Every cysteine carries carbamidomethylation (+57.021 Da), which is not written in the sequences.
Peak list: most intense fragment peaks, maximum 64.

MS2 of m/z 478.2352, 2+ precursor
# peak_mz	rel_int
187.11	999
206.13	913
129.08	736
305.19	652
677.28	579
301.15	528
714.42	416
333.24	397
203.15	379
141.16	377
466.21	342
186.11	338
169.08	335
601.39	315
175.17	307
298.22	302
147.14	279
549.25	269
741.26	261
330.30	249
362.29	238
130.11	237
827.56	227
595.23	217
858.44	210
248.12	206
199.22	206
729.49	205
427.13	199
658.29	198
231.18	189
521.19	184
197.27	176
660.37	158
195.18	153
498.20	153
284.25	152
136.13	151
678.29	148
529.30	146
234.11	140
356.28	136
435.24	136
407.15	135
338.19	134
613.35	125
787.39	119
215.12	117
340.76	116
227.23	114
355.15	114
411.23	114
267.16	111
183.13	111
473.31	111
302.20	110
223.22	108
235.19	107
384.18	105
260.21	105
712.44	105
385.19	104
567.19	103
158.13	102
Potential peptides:
1. PAEHCITK: 0.99
Mods: only the fixed ones | Formula: C40H66N12O13S | Calculated mass: 954.4593 Da | Precursor mass error: -3.6 ppm | Explained intensity: 22% | Bond coverage: 7 of 7 | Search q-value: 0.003 | Order taken from the database: none
Labelled peaks:
m/z 129.08: y1-H2O
m/z 141.16: a2
m/z 147.14: y1
m/z 169.08: b2
m/z 231.18: y2-NH3
m/z 248.12: y2
m/z 298.22: b3
m/z 435.24: b4
m/z 521.19: y4
m/z 595.23: b5
m/z 658.29: y5
m/z 787.39: y6
m/z 858.44: y7

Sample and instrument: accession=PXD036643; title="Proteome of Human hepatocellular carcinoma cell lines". Material from Homo sapiens was analysed. Conditions of this sample: run type: fraction series; strain: HCCLM3; material: cultured cells; health: hepatocellular carcinoma; medium: DMEM with 10% fetal bovine serum; extract: whole-cell lysate tryptic peptides, high-pH reversed-phase fractionated; fraction: 4. Proteins were subjected to digestion with trypsin. Peptides were fragmented with HCD and the spectra were recorded on Q Exactive HF. Fragment m/z values are accurate only to about 0.5.